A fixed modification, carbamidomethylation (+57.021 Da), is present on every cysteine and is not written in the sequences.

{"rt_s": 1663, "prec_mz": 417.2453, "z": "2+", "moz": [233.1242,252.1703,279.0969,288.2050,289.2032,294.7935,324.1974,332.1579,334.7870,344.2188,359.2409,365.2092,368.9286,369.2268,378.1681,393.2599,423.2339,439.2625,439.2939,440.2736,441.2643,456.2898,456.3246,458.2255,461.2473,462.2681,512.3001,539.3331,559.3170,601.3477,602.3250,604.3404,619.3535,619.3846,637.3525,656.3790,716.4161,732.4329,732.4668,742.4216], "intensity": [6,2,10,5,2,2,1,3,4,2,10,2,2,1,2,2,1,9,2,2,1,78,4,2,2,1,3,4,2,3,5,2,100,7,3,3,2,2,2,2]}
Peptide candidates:
- TLYPALR, probability 99%
Modified residues: none
Molecular formula: C39H64N10O10
Explained intensity: 71%
Bond coverage: 5 of 6
Organism: Caulobacter vibrioides
Precursor neutral mass: 832.476 Da
Cleavage: one end was not made by the enzyme
Ion assignments:
619.3535  y5
456.2898  y4
359.2409  y3
439.2625  y4-NH3
602.3250  y5-NH3
288.2050  y2
332.1579  int. YPA
732.4329  y6

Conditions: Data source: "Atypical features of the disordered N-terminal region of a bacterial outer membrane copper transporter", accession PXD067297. Material from Caulobacter vibrioides NA1000 was analysed. Recorded for this sample: strain: NA1000; medium: PYE. Protein digestion was performed with trypsin. The instrument was timsTOF Pro.